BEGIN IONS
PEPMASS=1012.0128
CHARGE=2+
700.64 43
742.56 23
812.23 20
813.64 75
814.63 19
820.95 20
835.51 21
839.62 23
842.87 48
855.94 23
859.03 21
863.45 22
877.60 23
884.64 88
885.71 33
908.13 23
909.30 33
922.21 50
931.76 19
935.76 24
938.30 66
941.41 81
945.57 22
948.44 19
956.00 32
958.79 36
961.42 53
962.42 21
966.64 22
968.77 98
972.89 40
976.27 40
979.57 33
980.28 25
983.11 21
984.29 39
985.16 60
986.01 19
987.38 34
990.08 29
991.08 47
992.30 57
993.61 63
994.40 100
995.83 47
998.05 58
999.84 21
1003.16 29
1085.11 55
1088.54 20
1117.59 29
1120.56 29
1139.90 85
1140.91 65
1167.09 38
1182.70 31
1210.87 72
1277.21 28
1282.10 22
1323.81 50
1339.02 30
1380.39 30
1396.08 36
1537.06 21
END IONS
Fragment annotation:
700.64: y6
1139.90: y11
1210.87: y12
1339.02: y14
1396.08: y15
941.41: y20++
742.56: b9
813.64: b10
884.64: b11
1323.81: b16
1003.16: p-H2O++
814.63: b10 isotope
885.71: b11 isotope
1140.91: y11 isotope
ID: AAPVAM[Oxidation]AGGAAPAEAAPVVEEK
Confidence: likely

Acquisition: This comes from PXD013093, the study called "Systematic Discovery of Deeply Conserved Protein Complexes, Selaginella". This one is from Selaginella moellendorffii. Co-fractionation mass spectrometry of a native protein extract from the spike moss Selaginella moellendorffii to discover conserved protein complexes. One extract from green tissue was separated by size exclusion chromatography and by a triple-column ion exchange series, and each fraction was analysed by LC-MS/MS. The proteins had been digested by trypsin. MS instrument: Orbitrap Fusion Lumos. Low-resolution MS/MS; allow 0.5 m/z on fragment masses.